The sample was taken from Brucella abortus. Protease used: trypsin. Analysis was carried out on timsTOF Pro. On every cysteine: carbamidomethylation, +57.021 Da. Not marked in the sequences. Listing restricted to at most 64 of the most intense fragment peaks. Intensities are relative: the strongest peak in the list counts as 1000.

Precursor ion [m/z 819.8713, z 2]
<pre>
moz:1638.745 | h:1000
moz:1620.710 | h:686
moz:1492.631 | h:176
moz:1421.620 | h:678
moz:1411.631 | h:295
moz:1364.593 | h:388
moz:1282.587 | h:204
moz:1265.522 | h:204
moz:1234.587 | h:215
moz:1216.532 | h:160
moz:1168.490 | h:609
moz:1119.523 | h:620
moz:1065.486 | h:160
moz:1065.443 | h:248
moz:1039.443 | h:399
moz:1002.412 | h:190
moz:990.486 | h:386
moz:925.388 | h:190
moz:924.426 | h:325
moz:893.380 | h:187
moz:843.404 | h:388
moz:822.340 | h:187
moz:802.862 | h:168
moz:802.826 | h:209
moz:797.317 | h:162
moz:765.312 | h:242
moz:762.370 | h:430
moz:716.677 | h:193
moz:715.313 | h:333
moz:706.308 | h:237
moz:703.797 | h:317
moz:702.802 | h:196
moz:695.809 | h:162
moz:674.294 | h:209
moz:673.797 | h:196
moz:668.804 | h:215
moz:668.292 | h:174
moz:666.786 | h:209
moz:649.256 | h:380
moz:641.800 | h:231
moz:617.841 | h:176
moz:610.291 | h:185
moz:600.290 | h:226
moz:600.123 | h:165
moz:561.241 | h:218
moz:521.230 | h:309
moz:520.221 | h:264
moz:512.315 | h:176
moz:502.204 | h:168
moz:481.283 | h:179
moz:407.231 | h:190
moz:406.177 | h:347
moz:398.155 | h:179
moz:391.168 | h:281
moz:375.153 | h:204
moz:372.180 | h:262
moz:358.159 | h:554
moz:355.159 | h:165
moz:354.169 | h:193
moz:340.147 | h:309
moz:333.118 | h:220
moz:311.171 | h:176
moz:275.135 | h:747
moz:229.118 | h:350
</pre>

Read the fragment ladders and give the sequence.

With m/z 819.8713 and charge 2+, the precursor has a neutral mass of 1637.728 Da.

We read the y series from the C-terminus, starting from water plus a proton (19.018):
y 275.135: +256.117 = perhaps Q + Q
y 406.177: +131.042 = M
y 520.221: +114.044 = N
y 649.256: +129.035 = E
y 924.426: +275.170 = a gap consistent with F + K
y 1039.443: +115.017 = D
y 1168.490: +129.047 = E
MH+ exceeds the last y ion by 470.25, corresponding to a gap, left open

Series: b; read from: N-terminus; start: a proton (1.007):
b2 229.118: +228.111 = a gap consistent with D + L/I, or E + V, or M + P
b3 358.159: +129.041 = E
b5 600.290: +242.131 = a gap consistent with E + L/I, or K + N
b6 715.313: +115.023 = D
b7 843.404: +128.091 = K
b8 990.486: +147.082 = F
b9 1119.523: +129.037 = E
b11 1364.593: +245.070 = a gap consistent with M + N
b12 1421.620: +57.027 = G
End of the b ladder to MH+ - H2O: 199.10 = a gap consistent with A + Q

The complement of y 1168.490 lies 113.09 from b 358.159: L/I

That gives [gap 228.111]ELEDKFENMG[gap 199.10]; these steps do not settle the rest. I and L are not distinguished.

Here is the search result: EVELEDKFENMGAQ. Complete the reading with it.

The gap of 228.111 is EV, calculated 228.111.
The gap of 199.10 is AQ, calculated 199.096.
Calculated mass 1637.724 Da; observed 1637.728 Da.

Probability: 0.99
Annotated peaks: b2 at 229.118, y3 at 275.135, b3-H2O at 340.147, b3 at 358.159, y4 at 406.177, y5 at 520.221, b5 at 600.290, y6 at 649.256, b11-H2O 2+ at 673.797, b11-NH3 2+ at 674.294, b12-NH3 2+ at 702.802, b6 at 715.313, b7 at 843.404, y8 at 924.426, b8 at 990.486, y9 at 1039.443, b9 at 1119.523, y10 at 1168.490, b10-NH3 at 1216.532, b11 at 1364.593, b12 at 1421.620